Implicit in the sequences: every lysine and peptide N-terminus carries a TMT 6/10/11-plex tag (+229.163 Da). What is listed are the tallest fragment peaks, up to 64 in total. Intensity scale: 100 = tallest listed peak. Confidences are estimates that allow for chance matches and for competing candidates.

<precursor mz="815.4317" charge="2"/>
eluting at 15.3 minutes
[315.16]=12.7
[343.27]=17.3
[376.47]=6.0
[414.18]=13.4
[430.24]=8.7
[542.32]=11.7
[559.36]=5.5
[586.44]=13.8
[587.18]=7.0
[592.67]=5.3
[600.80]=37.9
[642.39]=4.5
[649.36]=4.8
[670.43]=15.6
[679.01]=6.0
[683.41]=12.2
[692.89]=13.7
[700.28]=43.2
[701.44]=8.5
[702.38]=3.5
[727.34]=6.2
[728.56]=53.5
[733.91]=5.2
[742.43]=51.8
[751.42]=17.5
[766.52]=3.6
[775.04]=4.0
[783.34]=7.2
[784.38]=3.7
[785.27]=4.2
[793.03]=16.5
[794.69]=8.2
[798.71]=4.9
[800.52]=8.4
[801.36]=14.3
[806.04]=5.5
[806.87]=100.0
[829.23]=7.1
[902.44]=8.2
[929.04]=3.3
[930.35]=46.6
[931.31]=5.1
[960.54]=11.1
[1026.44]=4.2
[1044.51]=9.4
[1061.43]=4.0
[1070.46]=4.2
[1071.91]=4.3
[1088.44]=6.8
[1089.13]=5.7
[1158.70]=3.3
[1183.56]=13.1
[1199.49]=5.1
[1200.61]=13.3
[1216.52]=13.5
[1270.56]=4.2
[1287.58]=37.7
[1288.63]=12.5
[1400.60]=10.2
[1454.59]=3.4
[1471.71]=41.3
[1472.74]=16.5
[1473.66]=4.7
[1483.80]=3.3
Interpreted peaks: 430.24 is y4, 586.44 is y5, 700.28 is y6, 829.23 is y7, 960.54 is y8, 1088.44 is y9, 1216.52 is y10, 1287.58 is y11, 343.27 is b1, 414.18 is b2, 542.32 is b3, 670.43 is b4, 801.36 is b5, 930.35 is b6, 1044.51 is b7, 1200.61 is b8, 600.80 is b8++, 692.89 is b10++, 1483.80 is b11, 742.43 is b11++, 683.41 is y6-NH3, 1070.46 is y9-H2O, 1199.49 is y10-NH3, 1270.56 is y11-NH3, 783.34 is b5-H2O, 1026.44 is b7-H2O, 1183.56 is b8-NH3, 642.39 is a4, 902.44 is a6, 315.16 is a1 or y3-H2O, 806.87 is parent-H2O++, 701.44 is y6 isotope, 931.31 is b6 isotope, 1288.63 is y11 isotope
Top hit: LAQQMENRPSVQ (prob. 99%)
Modifications: only the fixed ones
Chemical formula: C65[13C]4H117N20[15N]O22S
Bond coverage: 10 of 11
From protein: Chromatin target of PRMT1 protein (CHTOP, Q9Y3Y2)
Species: Homo sapiens

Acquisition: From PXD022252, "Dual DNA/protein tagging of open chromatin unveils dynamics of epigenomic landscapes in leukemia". Sample source (organism): Homo sapiens. The sample: material: nuclear lysate; extract: streptavidin enrichment of biotin-tagged chromatin proteins. Enzymatic digestion was performed using trypsin. These are CID spectra acquired on LTQ Orbitrap. Fragment masses are of low resolution, good to about 0.5 m/z.